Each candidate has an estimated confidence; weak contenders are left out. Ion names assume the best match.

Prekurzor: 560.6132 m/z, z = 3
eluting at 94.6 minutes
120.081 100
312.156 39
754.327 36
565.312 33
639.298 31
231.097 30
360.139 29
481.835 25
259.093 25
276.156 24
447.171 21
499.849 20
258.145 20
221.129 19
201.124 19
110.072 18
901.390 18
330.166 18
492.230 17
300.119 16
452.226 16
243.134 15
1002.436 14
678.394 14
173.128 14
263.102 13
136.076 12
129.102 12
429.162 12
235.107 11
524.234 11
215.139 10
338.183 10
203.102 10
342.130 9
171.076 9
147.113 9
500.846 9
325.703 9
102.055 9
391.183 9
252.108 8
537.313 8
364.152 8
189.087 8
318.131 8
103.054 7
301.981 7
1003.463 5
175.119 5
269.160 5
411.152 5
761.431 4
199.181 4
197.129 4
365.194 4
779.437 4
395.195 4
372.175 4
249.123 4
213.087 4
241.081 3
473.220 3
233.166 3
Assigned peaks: 102.055 imm E, 110.072 imm H, 120.081 imm F, 129.102 y1-18, 147.113 y1, 173.128 a2, 197.129 LT-18 internal, 201.124 b2, 215.139 LT internal, 221.129 TF-28 internal, 235.107 FD-28 internal, 249.123 TF internal, 252.108 HN internal, 258.145 y2-18, 263.102 FD internal, 276.156 y2, 338.183 b3, 364.152 TFD internal, 365.194 LHN internal, 391.183 y3, 452.226 b4, 492.230 y4, 537.313 a5, 565.312 b5, 639.298 y5, 678.394 b6, 754.327 y6, 761.431 b7-18, 779.437 b7, 901.390 y7, 1002.436 y8
Interpretation: SLHNLLTFDFTDEK (very high)
PTMs: none; Formula: C76H114N18O25; Monoisotopic mass: 1678.8203 Da; Error: -1.5 ppm; Intensity explained: 57%; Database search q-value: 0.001

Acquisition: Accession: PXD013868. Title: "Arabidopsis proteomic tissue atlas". The specimen is from Arabidopsis thaliana. Sample details: strain: Columbia-0; genotype: wild type. The protease used was trypsin. The mass spectrometer used was Q Exactive HF, with HCD as the fragmentation method.